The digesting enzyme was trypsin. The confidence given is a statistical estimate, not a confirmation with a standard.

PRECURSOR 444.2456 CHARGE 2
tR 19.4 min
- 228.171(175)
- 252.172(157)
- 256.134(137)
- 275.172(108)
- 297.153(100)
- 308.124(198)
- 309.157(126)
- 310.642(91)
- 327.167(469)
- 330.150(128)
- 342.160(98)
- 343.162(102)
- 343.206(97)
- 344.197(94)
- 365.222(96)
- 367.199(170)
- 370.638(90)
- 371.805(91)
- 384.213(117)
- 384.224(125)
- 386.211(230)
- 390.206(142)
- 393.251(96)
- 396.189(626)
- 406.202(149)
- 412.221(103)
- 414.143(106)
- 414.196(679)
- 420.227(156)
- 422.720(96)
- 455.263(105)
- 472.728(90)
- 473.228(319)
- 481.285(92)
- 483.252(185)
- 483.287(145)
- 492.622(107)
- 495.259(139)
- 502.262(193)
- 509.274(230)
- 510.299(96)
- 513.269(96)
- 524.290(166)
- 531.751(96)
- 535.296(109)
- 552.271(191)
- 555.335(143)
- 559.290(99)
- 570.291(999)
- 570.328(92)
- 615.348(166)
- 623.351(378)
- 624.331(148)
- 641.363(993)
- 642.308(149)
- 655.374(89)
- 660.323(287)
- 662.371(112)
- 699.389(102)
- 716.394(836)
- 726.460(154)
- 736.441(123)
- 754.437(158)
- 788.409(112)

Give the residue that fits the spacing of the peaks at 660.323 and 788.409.
The match is lysine (K): gap 128.086, residue mass 128.095.

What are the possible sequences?
1. VKPSAASID 99%

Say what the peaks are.
641.363  b7
414.196  internal-PSAAS
327.167  internal-PSAA
623.351  b7-H2O
660.323  y7
228.171  b2
754.437  b8
642.308  y7-H2O
624.331  b7-NH3
483.287  b5
384.224  internal-KPSA
736.441  b8-H2O
788.409  y8